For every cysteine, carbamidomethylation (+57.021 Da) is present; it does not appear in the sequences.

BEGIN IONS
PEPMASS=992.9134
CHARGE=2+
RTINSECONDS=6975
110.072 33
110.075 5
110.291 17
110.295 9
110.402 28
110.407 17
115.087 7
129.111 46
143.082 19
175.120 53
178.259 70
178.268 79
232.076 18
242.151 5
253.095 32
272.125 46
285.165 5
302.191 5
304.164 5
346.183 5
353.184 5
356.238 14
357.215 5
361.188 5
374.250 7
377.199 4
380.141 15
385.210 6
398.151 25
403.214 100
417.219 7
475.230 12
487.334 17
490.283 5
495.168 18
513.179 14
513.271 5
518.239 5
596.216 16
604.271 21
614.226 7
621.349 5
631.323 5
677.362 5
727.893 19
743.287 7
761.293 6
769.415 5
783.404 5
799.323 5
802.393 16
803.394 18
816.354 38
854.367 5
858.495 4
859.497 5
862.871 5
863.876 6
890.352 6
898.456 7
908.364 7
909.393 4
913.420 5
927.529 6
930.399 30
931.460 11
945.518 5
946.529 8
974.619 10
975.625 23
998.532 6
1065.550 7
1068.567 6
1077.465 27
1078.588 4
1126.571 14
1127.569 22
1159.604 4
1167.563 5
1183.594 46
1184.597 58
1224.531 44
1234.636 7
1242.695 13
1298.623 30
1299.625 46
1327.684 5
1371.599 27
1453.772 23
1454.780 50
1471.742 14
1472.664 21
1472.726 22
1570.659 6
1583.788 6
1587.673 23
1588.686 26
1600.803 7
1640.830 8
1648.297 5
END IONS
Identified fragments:
* 110.072 = immonium H
* 175.120 = y1
* 304.164 = y2
* 361.188 = y3
* 380.141 = b3-H2O
* 398.151 = b3
* 475.230 = y4
* 495.168 = b4-H2O
* 513.179 = b4
* 596.216 = b5-H2O
* 604.271 = y5
* 614.226 = b5
* 743.287 = b6-H2O
* 761.293 = b6
* 799.323 = y7-NH3
* 816.354 = y7
* 854.367 = y14-NH3 2+
* 862.871 = y14 2+
* 890.352 = b7-H2O
* 908.364 = b7
* 930.399 = y8
* 1077.465 = y9
* 1224.531 = y10
* 1371.599 = y11
* 1472.664 = y12
* 1570.659 = y13-NH3
* 1587.673 = y13
* 1588.686 = y13 isotope
Proposed sequence: EMHDTFFFNPDENGER
Confidence: 99%
PTMs: none
Theoretical neutral mass: 1983.8057 Da
Error: +3.3 ppm
Intensity explained: 30%
Bonds covered: 13 of 15
Source protein: Phenylalanine--tRNA ligase alpha subunit (pheS, Q2KDK0)
Protein positions: 155-170
Order not fixed by the main ion series: E1-M2, P10-D11

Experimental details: Organism: Rhizobium etli CFN 42. The sample: strain: CFN42; material: bacteroids from root nodules; setting: symbiosis with Phaseolus vulgaris; time: 18 days post-inoculation. Cleaved with trypsin. Run on LTQ, fragmented with HCD.